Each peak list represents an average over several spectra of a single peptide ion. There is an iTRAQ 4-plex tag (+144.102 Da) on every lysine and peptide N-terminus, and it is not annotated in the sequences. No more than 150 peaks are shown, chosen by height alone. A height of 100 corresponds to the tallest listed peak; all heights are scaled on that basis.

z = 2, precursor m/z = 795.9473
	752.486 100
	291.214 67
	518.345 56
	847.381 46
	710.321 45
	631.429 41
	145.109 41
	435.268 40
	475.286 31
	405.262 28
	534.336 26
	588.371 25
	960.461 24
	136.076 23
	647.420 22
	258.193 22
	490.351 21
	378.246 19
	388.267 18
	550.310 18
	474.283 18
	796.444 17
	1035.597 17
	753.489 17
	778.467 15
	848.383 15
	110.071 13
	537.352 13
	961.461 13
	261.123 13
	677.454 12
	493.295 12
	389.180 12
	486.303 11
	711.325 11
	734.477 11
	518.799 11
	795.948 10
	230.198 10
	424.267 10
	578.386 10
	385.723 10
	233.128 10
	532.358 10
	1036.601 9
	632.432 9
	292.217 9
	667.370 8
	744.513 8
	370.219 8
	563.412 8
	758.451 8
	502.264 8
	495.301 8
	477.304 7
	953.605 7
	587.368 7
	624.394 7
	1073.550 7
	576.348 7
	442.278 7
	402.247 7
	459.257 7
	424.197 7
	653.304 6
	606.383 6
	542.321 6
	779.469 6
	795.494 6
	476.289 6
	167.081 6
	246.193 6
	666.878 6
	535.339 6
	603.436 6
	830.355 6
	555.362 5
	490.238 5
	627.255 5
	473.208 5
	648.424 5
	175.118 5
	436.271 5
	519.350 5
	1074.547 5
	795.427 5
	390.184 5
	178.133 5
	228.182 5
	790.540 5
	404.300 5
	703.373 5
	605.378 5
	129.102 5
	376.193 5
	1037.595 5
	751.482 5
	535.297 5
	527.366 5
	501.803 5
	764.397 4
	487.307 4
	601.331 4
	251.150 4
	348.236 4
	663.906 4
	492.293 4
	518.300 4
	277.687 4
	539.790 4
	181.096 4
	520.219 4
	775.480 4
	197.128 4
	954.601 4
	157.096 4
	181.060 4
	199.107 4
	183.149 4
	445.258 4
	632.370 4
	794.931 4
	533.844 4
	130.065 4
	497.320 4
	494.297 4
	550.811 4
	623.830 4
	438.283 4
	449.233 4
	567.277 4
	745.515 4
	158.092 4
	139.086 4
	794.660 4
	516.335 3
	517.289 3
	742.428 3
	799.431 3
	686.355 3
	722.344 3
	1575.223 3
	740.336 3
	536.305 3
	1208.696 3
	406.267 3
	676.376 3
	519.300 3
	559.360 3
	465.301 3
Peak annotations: 175.118: y1 +R | 376.193: y3 +SN | 490.238: y4 +N | 653.304: y5 +Y | 710.321: y6 +G | 847.381: y7 +H | 424.197: y7^2 | 960.461: y8 +L | 1073.550: y9 +L | 258.193: b1 +L | 405.262: b2 +F | 518.345: b3 +L | 631.429: b4 +L | 744.513: b5 +L | 158.092: y1-NH3 | 473.208: y4-NH3 | 830.355: y7-NH3 | 542.321: b8-H2O^2 | 230.198: a1 | 490.351: a3 | 603.436: a4 | 795.948: p^2 | 110.071: imm H | 136.076: imm Y | 145.109: whole tag | 406.267: b2 13C | 519.350: b3 13C | 632.432: b4 13C | 711.325: y6 13C | 745.515: b5 13C | 796.444: p^2 13C | 848.383: y7 13C | 961.461: y8 13C | 1074.547: y9 13C
Best hit: LFLLLHGYNSNR
Probability correct: 99%
Close rivals: none close
Formula: C71[13C]3H115N20[15N]O18
Monoisotopic mass: 1589.8800 Da

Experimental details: Sample organism: Plasmodium falciparum. Fragmentation = HCD.